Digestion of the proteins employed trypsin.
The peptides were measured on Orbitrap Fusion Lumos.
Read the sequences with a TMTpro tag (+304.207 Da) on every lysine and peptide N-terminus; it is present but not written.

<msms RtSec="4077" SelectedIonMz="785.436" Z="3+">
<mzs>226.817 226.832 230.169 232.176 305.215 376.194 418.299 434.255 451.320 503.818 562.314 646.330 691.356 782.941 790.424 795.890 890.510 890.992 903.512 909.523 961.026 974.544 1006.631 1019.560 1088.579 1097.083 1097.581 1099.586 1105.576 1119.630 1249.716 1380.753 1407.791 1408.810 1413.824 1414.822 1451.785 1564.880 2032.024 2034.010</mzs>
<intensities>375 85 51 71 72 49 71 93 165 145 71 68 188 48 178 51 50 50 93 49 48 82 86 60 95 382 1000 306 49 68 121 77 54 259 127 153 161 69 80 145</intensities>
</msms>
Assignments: 305.22: intact tag, 376.19: y3, 434.26: b1, 503.82: y6(2+), 562.31: b2, 691.36: b3, 782.94: y12(2+), 790.42: b4, 890.99: b11(2+), 903.51: b5, 961.03: y15(2+), 974.54: b6, 1006.63: y6, 1105.58: b7, 1249.72: y9, 1380.75: y10, 1451.79: y11, 1564.88: y12
Matches: {"EQEVLAMGADKVVNSR": "99%"}
Mods: only the fixed ones
Elemental formula: C88[13C]14H174N24[15N]4O32S
Explained intensity: 31%
Bonds covered: 10 of 15
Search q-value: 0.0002
Precursor neutral mass: 2353.286 Da
Order not fixed by the main ion series: G8-D10, N14-R16